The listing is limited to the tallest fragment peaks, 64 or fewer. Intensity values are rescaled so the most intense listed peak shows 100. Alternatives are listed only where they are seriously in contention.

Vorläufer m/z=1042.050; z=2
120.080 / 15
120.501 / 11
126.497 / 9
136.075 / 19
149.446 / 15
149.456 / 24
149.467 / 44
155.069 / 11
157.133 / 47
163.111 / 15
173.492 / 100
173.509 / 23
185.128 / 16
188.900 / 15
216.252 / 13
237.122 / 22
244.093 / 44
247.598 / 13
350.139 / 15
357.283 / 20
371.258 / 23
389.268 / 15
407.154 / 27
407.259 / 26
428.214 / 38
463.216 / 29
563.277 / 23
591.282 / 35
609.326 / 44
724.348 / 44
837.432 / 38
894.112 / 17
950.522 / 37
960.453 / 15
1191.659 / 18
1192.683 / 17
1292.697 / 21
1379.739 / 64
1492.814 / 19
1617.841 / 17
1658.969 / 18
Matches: {"AIQDYLSTQLLLDSDFLK": "99%"}
Modifications: none
Chemical formula: C95H151N21O31
Matched intensity: 56%
Bonds covered: 11 of 17
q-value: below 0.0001
Protein: Phosphatidylinositol 3,4,5-trisphosphate 5-phosphatase 1 (Inpp5d, Q9ES52)
Location: 186-203
Species: Mus musculus
Marked peaks:
120.080 / 15 immonium F
120.501 / 11 ?
126.497 / 9 ?
136.075 / 19 immonium Y
149.446 / 15 ?
149.456 / 24 ?
149.467 / 44 ?
155.069 / 11 ?
157.133 / 47 a2
163.111 / 15 ?
173.492 / 100 ?
173.509 / 23 ?
185.128 / 16 b2
188.900 / 15 ?
216.252 / 13 ?
237.122 / 22 ?
244.093 / 44 int. QD
247.598 / 13 ?
350.139 / 15 ?
357.283 / 20 ?
371.258 / 23 ?
389.268 / 15 ?
407.154 / 27 int. QDY
407.259 / 26 y3
428.214 / 38 b4
463.216 / 29 int. SDFL
563.277 / 23 a5
591.282 / 35 b5
609.326 / 44 y5
724.348 / 44 y6
837.432 / 38 y7
894.112 / 17 ?
950.522 / 37 y8
960.453 / 15 ?
1191.659 / 18 y10
1192.683 / 17 ?
1292.697 / 21 y11
1379.739 / 64 y12
1492.814 / 19 y13
1617.841 / 17 ?
1658.969 / 18 ?

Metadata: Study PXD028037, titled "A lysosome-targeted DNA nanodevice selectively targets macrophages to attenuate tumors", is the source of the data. In terms of species, the sample is from Mus musculus. The proteins underwent trypsin digestion. Which instrument and fragmentation? Orbitrap Fusion Lumos and HCD.